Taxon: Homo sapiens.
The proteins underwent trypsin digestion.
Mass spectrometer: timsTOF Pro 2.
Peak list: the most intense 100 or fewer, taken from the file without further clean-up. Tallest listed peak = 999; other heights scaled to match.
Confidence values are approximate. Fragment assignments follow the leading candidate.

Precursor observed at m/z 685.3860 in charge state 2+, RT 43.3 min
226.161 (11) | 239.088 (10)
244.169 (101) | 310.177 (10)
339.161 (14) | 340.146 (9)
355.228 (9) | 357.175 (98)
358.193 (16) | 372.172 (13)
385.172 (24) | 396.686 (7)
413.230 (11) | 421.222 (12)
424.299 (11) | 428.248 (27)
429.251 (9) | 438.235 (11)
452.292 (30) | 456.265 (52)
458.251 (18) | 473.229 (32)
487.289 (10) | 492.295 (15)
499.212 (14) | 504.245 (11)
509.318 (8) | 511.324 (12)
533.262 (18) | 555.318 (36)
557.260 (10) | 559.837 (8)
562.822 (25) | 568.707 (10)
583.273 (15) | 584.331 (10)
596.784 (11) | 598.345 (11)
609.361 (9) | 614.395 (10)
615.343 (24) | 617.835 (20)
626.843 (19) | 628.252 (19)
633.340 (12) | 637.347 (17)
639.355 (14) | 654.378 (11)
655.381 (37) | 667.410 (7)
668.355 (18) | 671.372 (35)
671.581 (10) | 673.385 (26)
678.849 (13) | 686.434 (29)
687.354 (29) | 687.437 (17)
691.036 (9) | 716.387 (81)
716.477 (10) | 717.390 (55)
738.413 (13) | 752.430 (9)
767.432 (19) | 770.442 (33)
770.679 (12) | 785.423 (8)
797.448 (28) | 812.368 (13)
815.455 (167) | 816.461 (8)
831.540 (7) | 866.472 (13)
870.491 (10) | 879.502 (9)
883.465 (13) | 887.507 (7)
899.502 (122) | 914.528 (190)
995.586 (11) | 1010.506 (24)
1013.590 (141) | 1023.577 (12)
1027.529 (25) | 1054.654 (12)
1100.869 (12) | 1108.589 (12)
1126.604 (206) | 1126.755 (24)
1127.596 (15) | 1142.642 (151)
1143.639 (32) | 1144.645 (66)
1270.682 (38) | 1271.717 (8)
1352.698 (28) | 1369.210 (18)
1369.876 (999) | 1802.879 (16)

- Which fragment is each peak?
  {"244.169": "y2", "339.161": "b3-H2O", "340.146": "b3-NH3", "357.175": "b3", "428.248": "VVTQ internal", "429.251": "VVTQ internal iso1", "438.235": "b4-H2O", "487.289": "y4", "555.318": "b5", "562.822": "y10-H2O++", "615.343": "y5", "626.843": "y11-H2O++", "637.347": "b6-NH3", "654.378": "b6", "716.387": "y6", "717.390": "y6 iso1", "738.413": "b7-NH3", "797.448": "y7-H2O", "815.455": "y7", "816.461": "y7 iso1", "866.472": "b8-NH3", "914.528": "y8", "995.586": "y9-H2O", "1013.590": "y9", "1108.589": "b10-H2O", "1126.604": "b10", "1142.642": "y10", "1143.639": "y10 iso1", "1270.682": "y11"}

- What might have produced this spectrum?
  VQEVVVTQKDPK
Confidence: 0.99

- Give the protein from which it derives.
  Envoplakin (EVPL, Q92817), residues 1372 to 1383.

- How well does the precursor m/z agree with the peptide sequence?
  The computed m/z is 685.3879; the error is therefore -2.8 ppm.

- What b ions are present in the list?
  b3, b5, b6 and b10.